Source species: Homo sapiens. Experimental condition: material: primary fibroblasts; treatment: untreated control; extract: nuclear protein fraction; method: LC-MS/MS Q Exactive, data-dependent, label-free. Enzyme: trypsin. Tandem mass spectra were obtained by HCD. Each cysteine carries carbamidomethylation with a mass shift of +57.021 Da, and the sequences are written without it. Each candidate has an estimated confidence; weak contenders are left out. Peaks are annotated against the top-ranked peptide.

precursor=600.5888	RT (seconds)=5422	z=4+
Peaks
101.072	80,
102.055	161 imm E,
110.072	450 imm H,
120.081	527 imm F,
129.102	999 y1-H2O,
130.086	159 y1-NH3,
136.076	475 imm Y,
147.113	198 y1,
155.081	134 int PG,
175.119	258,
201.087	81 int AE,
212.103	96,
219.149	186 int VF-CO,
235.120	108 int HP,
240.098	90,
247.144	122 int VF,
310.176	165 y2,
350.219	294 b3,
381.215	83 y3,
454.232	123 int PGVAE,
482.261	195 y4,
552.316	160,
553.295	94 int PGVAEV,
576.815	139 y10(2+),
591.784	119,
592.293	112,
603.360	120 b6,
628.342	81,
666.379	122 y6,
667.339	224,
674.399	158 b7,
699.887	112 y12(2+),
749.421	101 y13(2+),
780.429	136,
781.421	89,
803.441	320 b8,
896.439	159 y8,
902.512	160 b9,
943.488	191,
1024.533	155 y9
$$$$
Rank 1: LVHPGVAEVVFVKKDDAITAYK - 99%
Modified residues: none | Calculated monoisotopic mass: 2398.3260 Da | Precursor error: +0.0 ppm | Taxon: Homo sapiens